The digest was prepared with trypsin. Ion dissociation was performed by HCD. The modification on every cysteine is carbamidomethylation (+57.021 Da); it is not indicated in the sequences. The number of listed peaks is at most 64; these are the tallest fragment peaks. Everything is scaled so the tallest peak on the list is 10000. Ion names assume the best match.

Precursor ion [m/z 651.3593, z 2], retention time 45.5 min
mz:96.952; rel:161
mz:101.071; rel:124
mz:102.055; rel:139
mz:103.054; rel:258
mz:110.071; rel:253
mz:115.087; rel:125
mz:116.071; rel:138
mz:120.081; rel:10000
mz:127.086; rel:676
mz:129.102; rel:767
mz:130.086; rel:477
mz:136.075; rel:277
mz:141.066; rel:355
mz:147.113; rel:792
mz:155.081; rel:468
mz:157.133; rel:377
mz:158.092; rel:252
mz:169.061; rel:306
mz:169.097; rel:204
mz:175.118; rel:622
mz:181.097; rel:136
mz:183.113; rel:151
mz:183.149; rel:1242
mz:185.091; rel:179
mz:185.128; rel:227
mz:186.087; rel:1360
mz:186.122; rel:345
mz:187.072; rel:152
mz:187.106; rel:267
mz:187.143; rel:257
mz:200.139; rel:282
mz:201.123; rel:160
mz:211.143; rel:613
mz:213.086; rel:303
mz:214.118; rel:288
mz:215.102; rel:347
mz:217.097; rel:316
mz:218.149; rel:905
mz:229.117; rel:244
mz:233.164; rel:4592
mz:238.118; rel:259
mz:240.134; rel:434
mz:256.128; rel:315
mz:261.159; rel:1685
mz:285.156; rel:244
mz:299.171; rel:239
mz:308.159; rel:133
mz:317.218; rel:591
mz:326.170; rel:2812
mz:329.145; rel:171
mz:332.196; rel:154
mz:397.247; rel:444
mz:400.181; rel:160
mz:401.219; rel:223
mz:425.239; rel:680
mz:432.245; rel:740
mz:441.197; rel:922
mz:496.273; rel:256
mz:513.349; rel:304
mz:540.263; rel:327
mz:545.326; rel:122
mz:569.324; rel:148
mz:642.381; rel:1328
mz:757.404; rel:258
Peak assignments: y1 +K = 147.11; y2 +A = 218.15; y3 +V = 317.22; y4 +D = 432.25; y5 +I = 545.33; y6 +P = 642.38; y7 +D = 757.40; b2 +FL = 261.16; b3 +A = 332.20; y1-H2O = 129.10; y1-NH3 = 130.09; y2-H2O = 200.14; y2-NH3 = 201.12; a2 = 233.16; internal LA-CO = 157.13; internal AN-CO = 158.09; internal PI-CO = 183.15; internal DP-CO = 185.09; internal LA = 185.13; internal AN = 186.09; internal NV-CO = 186.12; internal VD-CO = 187.11; internal PI = 211.14; internal DP = 213.09; internal NV = 214.12; internal VD = 215.10; internal ID = 229.12; internal ANV = 285.16; internal LAN = 299.17; internal DPI = 326.17; internal NVD = 329.15; internal ANVD = 400.18; internal VDPI = 425.24; internal DPID = 441.20; internal PIDVA = 496.27; immonium F = 120.08
First choice: FLANVDPIDVAK
Estimated probability: 0.99
Next best: n/a
Modifications: none
Formula: C60H96N14O18
Theoretical neutral mass: 1300.7027 Da
Error: +1.0 ppm
Explained intensity: 82%
Cleavages seen: 9 of 11
Neutral mass: 1300.704 Da